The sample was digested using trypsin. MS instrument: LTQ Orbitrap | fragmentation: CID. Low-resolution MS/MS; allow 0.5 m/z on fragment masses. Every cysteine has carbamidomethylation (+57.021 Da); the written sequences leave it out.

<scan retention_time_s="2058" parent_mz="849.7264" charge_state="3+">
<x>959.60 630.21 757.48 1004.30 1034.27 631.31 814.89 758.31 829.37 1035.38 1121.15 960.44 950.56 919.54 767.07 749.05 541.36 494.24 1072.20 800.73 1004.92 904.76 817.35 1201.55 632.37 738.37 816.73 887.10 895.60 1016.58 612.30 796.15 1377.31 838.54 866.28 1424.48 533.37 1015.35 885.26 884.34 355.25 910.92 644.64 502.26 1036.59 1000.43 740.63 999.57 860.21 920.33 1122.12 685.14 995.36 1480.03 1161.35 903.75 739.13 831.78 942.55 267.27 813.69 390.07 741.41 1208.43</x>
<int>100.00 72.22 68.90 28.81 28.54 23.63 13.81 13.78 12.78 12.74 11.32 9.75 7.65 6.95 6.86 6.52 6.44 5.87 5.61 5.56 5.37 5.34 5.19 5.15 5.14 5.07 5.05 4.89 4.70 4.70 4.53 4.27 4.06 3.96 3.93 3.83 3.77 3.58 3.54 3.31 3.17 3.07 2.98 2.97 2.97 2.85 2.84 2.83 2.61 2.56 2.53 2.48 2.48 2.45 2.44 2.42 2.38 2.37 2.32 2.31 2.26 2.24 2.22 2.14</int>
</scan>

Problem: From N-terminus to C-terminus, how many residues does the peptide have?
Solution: The peptide is 24 residues long.

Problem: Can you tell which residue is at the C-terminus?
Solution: Lysine, i.e. K.

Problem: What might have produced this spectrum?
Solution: PEKGEPPALDPESQGGEAQPPECK
Confidence: 0.99

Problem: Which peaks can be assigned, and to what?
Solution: 355.25: b3; 533.37: y4; 541.36: b5; 612.30: y5-H2O; 630.21: y5; 631.31: y5 13C; 738.37: b14++; 757.48: y14++; 767.07: b15++; 814.89: y15++; 829.37: y7; 895.60: b18++; 919.54: b9; 959.60: b19++; 1004.30: y19++; 1015.35: y9; 1034.27: b10; 1035.38: b10 13C; 1121.15: b22++